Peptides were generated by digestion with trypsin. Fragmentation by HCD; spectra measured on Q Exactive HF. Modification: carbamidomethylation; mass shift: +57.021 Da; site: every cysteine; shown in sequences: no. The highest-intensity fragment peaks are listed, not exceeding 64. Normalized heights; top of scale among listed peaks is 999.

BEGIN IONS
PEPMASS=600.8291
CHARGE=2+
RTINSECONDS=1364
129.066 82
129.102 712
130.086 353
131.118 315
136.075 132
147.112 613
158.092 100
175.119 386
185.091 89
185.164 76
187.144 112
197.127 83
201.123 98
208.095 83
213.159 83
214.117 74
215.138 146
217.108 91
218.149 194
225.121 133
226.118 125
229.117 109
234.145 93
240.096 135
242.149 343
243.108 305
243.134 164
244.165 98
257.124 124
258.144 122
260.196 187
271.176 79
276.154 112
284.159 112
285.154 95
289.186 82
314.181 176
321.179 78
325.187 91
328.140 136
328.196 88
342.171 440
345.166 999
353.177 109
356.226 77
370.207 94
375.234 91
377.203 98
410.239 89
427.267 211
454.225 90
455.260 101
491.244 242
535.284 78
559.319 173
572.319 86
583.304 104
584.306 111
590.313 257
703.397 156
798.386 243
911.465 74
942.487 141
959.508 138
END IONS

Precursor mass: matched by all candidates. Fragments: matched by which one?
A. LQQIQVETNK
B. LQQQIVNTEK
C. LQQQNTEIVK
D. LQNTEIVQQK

B
Matched b and y fragment ions: 6 for A, 9 for B, 5 for C and 3 for D.

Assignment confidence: near certain, 99%
Matched peaks:
m/z 147.112: y1 +K
m/z 276.154: y2 +E
m/z 377.203: y3 +T
m/z 491.244: y4 +N
m/z 590.313: y5 +V
m/z 703.397: y6 +I
m/z 959.508: y8 +QQ
m/z 242.149: b2 +LQ
m/z 370.207: b3 +Q
m/z 129.102: y1-H2O
m/z 130.086: y1-NH3
m/z 258.144: y2-H2O
m/z 942.487: y8-NH3
m/z 535.284: y9-H2O(2+)
m/z 225.121: b2-NH3
m/z 353.177: b3-NH3
m/z 455.260: int QIVN